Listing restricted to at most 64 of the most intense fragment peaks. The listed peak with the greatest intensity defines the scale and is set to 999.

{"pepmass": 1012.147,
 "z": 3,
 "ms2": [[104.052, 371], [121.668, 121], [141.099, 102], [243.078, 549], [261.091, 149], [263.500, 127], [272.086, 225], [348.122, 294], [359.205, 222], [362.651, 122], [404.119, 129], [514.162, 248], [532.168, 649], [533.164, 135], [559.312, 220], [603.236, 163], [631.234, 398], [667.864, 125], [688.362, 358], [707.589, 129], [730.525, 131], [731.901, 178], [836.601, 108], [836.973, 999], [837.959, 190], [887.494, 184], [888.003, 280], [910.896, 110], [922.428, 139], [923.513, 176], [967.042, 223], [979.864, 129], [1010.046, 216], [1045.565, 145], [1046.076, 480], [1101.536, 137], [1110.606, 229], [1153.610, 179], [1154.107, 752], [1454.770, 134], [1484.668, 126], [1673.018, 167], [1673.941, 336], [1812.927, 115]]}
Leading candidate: (ac)-SMSDS(ph)VSEASSATPLQVK(itraq8)DESISPR (good) or (ac)-S(ph)MSDSVSEASSATPLQVK(itraq8)DESISPR (speculative)
Same sequence; the site is what is uncertain.
Matched intensity: 52%; Backbone bonds with an ion: 12 of 24; Protein's organism: Phaeodactylum tricornutum; Observed mass: 3033.419 Da
Peak assignments, assuming the first: {"M immonium": 104.052, "b2-H2O": 243.078, "b2": 261.091, "b3": 348.122, "y3": 359.205, "b5-H3PO4": 532.168, "y5": 559.312, "b6-H3PO4": 631.234, "y9^2+": 667.864, "y6": 688.362, "y10^2+": 731.901, "y12^2+": 836.973, "y13^2+": 887.494, "y13^2+ M+1": 888.003, "y16^2+": 1010.046, "y17^2+": 1045.565, "y19^2+": 1153.610}

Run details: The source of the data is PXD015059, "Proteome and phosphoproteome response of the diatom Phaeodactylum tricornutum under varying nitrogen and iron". Sample: Phaeodactylum tricornutum. Conditions of this sample: material: cells. Digested with trypsin. Instrument of acquisition: LTQ Orbitrap Velos.